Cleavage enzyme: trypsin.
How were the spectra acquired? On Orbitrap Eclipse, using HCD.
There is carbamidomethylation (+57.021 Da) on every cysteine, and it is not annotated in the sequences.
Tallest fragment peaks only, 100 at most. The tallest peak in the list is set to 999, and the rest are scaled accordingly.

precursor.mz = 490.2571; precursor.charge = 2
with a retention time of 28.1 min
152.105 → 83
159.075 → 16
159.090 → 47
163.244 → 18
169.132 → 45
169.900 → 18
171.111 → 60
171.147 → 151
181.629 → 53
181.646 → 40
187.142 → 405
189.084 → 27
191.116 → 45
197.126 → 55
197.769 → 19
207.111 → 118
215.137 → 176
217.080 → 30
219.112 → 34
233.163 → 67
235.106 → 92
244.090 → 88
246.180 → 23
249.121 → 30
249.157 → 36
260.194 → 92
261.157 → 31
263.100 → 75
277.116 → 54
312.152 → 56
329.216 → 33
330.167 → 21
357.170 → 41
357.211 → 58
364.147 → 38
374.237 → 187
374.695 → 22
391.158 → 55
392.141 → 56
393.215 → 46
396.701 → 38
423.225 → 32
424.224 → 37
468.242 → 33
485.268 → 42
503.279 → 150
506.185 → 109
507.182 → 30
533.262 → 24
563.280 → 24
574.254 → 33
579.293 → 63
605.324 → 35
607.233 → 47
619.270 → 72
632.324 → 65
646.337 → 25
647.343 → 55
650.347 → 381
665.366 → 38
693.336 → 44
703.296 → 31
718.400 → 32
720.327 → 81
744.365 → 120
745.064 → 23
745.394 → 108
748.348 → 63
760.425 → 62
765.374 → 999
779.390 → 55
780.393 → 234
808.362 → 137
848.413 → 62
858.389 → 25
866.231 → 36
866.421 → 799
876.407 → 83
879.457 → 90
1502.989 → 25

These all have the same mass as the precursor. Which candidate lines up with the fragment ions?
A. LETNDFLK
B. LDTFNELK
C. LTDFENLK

Answer: C, LTDFENLK.

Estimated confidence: almost certain, 99%
Fragment ions:
mz,ion
260.194,y2
374.237,y3
503.279,y4
650.347,y5
765.374,y6
866.421,y7
215.137,b2
330.167,b3
357.211,y3-NH3
485.268,y4-H2O
748.348,y6-NH3
848.413,y7-H2O
197.126,b2-H2O
312.152,b3-H2O
703.296,b6-NH3
187.142,a2
189.084,int(TD-CO)
217.080,int(TD)
235.106,int(DF-CO)
244.090,int(EN)
249.121,int(FE-CO)
263.100,int(DF)
277.116,int(FE)
364.147,int(TDF)
391.158,int(FEN)
392.141,int(DFE)
506.185,int(DFEN)